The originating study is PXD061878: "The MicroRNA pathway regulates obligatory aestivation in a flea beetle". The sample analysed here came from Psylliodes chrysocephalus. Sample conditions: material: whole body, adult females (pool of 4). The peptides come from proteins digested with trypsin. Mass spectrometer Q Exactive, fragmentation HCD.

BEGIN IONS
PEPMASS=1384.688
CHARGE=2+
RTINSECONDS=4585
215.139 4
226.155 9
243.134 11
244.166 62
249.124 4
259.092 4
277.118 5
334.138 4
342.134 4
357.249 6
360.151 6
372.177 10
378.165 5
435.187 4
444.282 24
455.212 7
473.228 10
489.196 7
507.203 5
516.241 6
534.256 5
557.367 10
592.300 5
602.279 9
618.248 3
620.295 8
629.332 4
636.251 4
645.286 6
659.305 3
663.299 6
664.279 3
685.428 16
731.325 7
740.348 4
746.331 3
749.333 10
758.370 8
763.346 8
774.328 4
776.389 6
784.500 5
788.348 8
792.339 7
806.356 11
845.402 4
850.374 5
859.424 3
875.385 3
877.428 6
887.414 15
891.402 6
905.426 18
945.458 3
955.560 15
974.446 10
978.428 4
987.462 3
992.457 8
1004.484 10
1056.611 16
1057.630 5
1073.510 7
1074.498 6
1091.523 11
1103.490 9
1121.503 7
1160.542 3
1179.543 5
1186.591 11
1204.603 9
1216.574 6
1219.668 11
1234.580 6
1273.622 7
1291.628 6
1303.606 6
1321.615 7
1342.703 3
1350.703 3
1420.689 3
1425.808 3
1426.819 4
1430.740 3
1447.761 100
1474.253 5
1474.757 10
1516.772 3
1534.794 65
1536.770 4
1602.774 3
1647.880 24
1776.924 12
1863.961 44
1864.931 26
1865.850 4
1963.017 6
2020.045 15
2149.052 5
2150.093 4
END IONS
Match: no peptide assigned
Observed mass: 2767.361 Da